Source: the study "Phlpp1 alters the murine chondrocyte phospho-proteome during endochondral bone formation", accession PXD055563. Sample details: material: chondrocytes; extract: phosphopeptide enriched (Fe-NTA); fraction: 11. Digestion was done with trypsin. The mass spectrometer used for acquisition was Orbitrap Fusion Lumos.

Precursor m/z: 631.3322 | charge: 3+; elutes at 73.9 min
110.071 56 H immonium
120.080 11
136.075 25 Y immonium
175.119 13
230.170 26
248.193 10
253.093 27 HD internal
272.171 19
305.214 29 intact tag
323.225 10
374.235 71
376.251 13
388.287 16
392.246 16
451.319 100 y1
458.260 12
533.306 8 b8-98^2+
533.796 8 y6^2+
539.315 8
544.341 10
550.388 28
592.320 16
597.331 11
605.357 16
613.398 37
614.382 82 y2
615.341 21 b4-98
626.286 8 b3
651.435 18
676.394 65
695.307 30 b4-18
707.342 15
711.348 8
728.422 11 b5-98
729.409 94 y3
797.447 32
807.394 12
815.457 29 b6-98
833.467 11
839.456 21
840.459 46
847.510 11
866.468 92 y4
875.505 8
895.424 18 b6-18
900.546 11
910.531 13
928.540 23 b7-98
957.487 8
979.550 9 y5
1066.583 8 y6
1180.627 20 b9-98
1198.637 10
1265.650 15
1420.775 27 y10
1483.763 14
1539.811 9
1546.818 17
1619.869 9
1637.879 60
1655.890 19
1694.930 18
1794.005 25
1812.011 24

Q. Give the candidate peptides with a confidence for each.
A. {"[TMTpro]-S[Phospho]PGSLSLHDYK[TMTpro]": 0.99}
Probably mixed in: [TMTpro]-ATAGAYIASQTVK[TMTpro], 3+, precursor 630.37. Ions: y2 550.388, b4 605.357, y3 651.435, b5 676.394, b6 839.456